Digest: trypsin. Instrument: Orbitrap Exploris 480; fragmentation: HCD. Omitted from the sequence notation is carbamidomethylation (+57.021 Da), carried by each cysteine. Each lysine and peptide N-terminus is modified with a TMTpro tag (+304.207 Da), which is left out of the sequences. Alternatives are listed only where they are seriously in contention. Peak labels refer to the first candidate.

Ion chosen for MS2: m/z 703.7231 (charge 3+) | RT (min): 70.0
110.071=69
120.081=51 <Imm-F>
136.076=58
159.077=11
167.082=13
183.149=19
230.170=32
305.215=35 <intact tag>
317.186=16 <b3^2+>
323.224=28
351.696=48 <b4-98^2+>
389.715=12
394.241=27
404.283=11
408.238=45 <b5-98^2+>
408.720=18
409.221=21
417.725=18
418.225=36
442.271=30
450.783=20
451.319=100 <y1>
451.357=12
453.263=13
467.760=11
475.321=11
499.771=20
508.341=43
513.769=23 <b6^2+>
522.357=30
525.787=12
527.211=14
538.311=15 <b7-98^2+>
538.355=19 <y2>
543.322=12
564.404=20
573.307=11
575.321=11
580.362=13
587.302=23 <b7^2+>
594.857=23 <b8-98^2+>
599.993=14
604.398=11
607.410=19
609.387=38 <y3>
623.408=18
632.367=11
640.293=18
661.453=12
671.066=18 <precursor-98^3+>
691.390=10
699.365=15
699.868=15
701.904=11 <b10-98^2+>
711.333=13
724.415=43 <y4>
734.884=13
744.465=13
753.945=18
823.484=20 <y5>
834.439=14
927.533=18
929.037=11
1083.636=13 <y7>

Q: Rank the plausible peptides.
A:
1. GRDS[Phospho]LIFLVDASK (confidence 0.99)

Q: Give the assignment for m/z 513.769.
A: The identity of the m/z 513.769 peak is b6^2+: the first 6 residues (GRDSLI), charge 2+.

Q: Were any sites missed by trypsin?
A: Missed cleavage count: 1; located after R2.